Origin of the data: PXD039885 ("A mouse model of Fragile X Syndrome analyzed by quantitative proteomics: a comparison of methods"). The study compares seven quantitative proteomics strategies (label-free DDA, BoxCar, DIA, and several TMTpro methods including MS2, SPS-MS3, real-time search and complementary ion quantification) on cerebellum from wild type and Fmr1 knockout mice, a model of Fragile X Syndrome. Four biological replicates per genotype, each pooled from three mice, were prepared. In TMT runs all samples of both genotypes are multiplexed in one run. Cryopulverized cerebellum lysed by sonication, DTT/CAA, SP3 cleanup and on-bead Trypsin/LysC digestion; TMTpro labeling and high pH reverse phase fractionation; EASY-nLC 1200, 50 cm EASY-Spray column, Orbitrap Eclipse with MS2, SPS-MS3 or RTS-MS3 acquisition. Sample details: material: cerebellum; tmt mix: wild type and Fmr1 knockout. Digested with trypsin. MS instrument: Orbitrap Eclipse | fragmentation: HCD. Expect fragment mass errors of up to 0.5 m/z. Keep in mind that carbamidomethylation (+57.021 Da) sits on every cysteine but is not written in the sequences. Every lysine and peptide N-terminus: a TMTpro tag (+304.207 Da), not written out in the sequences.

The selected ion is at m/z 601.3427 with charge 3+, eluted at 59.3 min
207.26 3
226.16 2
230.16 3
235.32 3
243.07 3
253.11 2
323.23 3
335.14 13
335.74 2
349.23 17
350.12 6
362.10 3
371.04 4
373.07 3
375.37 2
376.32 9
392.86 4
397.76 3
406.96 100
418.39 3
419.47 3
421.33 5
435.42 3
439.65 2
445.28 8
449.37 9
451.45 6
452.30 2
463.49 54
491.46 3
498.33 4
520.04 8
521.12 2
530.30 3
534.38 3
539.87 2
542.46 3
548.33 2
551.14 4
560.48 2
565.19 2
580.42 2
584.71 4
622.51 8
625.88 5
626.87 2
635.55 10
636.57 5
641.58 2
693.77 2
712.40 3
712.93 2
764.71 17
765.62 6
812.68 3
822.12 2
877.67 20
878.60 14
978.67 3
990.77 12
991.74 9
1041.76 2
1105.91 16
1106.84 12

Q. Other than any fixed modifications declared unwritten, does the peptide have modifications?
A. The answer is no.

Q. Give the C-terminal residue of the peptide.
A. The residue is arginine (R).

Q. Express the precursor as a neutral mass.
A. (m/z − 1.00728) × 3 = 1801.006 Da.

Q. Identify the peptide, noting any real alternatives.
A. ASPHDILETIFVR, 99%

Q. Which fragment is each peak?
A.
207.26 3 none
226.16 2 none
230.16 3 none
235.32 3 none
243.07 3 none
253.11 2 none
323.23 3 none
335.14 13 none
335.74 2 none
349.23 17 b4++
350.12 6 none
362.10 3 none
371.04 4 none
373.07 3 none
375.37 2 none
376.32 9 b1+
392.86 4 none
397.76 3 none
406.96 100 b5++
418.39 3 none
419.47 3 none
421.33 5 y3+
435.42 3 a2+
439.65 2 y7++
445.28 8 none
449.37 9 none
451.45 6 none
452.30 2 none
463.49 54 b2+ or b6++
491.46 3 none
498.33 4 none
520.04 8 b7++
521.12 2 none
530.30 3 none
534.38 3 y4+
539.87 2 none
542.46 3 b3-H2O+
548.33 2 none
551.14 4 none
560.48 2 b3+
565.19 2 none
580.42 2 none
584.71 4 b8++
622.51 8 none
625.88 5 none
626.87 2 none
635.55 10 y5+
636.57 5 y5+ isotope
641.58 2 none
693.77 2 none
712.40 3 none
712.93 2 none
764.71 17 y6+
765.62 6 y6+ isotope
812.68 3 b5+
822.12 2 none
877.67 20 y7+
878.60 14 y7+ isotope
978.67 3 none
990.77 12 y8+
991.74 9 y8+ isotope
1041.76 2 none
1105.91 16 y9+
1106.84 12 y9+ isotope